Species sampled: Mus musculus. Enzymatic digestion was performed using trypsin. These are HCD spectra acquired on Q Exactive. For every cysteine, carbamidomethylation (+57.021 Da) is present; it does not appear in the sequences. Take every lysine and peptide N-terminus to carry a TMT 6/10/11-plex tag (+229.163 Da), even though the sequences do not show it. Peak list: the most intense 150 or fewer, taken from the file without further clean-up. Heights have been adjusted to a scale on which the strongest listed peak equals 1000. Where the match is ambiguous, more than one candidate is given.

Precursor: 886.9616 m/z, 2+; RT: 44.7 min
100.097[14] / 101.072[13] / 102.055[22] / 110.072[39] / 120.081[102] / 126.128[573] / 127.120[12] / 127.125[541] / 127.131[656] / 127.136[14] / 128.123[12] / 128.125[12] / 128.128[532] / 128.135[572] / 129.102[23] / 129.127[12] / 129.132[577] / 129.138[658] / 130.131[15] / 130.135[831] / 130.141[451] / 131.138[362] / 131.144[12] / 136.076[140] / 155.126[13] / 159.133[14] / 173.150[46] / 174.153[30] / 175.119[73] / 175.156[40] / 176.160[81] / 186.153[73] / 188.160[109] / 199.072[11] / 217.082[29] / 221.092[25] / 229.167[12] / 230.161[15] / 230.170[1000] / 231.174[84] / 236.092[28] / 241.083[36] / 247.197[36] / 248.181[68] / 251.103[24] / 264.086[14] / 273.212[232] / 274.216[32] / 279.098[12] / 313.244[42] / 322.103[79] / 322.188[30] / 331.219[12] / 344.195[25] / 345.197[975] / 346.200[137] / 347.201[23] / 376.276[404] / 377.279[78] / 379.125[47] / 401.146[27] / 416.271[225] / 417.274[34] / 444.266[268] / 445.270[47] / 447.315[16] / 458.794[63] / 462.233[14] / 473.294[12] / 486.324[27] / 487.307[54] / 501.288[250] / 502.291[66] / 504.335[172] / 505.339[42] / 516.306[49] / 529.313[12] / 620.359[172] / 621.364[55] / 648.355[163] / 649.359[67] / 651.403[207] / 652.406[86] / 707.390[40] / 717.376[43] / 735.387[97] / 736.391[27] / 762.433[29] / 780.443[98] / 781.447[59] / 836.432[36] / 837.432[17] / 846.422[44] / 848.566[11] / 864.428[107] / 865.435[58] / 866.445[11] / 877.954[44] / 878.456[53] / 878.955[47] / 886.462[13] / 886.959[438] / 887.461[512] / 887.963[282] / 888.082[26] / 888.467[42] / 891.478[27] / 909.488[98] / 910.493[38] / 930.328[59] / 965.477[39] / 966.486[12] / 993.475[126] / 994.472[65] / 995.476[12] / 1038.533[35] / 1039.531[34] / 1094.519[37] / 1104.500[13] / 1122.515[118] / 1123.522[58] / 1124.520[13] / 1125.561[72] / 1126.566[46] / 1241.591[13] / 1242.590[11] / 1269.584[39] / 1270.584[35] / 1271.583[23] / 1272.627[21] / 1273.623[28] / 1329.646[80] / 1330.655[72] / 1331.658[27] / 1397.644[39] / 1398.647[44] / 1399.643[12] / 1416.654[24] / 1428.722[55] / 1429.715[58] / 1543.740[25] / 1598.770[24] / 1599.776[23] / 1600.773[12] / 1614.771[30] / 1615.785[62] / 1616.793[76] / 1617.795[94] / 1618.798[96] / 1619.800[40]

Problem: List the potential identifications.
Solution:
1. DVGFSEEEFQK (near certain)

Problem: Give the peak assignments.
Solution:
230.170	intact tag
345.197	b1
130.135	reporter ion
129.138	reporter ion
127.131	reporter ion
129.132	reporter ion
126.128	reporter ion
128.135	reporter ion
127.125	reporter ion
128.128	reporter ion
887.461	precursor²⁺+i
130.141	reporter ion
886.959	precursor²⁺
376.276	y1
131.138	reporter ion
887.963	precursor²⁺+2i
444.266	b2
501.288	b3
416.271	a2
651.403	y3
620.359	a4
504.335	y2
648.355	b4
346.200	b1+i
993.475	b7
1122.515	b8
864.428	b6
120.081	imm. F
780.443	y4
909.488	y5
735.387	b5
652.406	y3+i
231.174	intact tag+i
1329.646	y9
377.279	y1+i
1125.561	y7
1330.655	y9+i
649.359	b4+i
502.291	b3+i
994.472	b7+i
781.447	y4+i
1429.715	y10+i
865.435	b6+i
1123.522	b8+i
1428.722	y10
621.364	a4+i
487.307	y2-NH3
878.456	precursor-H2O²⁺+i
445.270	b2+i
878.955	precursor-H2O²⁺+2i
1126.566	y7+i
1398.647	b10+i
846.422	b6-H2O
877.954	precursor-H2O²⁺
717.376	b5-H2O
505.339	y2+i
888.467	precursor²⁺+3i
707.390	a5
1269.584	b9
1397.644	b10
965.477	a7
910.493	y5+i
1094.519	a8
836.432	a6
1038.533	y6
1270.584	b9+i
417.274	a2+i
1039.531	y6+i
217.082	int SE
762.433	y4-H2O
1273.623	y8+i
736.391	b5+i
486.324	y2-H2O
1331.658	y9+2i
891.478	y5-H2O
1271.583	b9+2i
347.201	b1+2i
102.055	imm. E
1272.627	y8
837.432	a6+i
130.131	reporter ion
127.136	reporter ion
1241.591	a9
1124.520	b8+2i
101.072	imm. Q
1104.500	b8-H2O
1399.643	b10+2i
473.294	a3
127.120	reporter ion
995.476	b7+2i
128.123	reporter ion
131.144	reporter ion
128.125	reporter ion
129.127	reporter ion
966.486	a7+i
199.072	int SE-H2O
1242.590	a9+i
866.445	b6+2i

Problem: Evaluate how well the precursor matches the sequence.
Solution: Calc. m/z 886.9590, error +2.9 ppm.

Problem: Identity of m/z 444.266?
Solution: That peak, m/z 444.266, is b2: the first 2 residues (DV), charge 1+.

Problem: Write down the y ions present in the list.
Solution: y1, y2, y3, y4, y5, y6, y7, y8, y9 and y10.

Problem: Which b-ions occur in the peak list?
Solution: b1, b2, b3, b4, b5, b6, b7, b8, b9 and b10.